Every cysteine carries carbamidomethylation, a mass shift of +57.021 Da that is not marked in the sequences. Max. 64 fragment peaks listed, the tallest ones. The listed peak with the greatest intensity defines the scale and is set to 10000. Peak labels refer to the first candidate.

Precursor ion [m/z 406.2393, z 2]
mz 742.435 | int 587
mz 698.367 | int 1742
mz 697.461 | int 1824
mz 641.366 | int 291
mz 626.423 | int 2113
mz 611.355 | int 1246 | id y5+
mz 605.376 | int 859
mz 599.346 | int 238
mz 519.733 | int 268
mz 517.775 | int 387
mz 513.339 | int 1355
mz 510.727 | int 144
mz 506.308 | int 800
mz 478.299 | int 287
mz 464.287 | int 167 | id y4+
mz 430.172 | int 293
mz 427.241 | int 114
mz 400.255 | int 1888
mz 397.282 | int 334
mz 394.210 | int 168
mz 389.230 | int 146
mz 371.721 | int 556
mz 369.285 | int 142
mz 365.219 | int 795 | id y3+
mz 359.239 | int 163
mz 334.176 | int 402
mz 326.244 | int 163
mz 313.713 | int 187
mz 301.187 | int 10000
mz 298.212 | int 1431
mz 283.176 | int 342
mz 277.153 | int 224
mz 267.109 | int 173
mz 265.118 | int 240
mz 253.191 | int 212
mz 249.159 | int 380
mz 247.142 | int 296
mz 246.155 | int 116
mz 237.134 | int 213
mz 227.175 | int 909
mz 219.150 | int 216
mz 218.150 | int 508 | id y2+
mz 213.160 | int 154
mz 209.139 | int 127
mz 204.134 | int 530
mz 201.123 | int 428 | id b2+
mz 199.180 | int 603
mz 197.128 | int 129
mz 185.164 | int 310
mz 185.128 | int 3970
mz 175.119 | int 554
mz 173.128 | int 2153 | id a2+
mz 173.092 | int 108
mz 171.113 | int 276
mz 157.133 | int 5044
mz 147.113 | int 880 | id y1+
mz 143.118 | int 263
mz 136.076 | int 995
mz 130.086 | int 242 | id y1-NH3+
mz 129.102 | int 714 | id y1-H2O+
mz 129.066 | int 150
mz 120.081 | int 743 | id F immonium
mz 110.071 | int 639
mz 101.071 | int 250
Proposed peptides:
- TVFVFAK, 50%
- IGYLFAK, 40%
More than one peptide fits the precursor and some of the fragments.
Measured neutral mass: 810.464 Da
Apparently also in the isolation window: IAILVPGK/2 at m/z 405.78, with b2+ 185.13, y2+ 204.13, b3+ 298.21, y3+ 301.19, y4+ 400.26, y5+ 513.34, y6+ 626.42, y7+ 697.46

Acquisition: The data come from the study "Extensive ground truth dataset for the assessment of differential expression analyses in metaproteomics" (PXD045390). Digestion protease: trypsin. Fragment spectra were generated by HCD and measured on Orbitrap Exploris 480.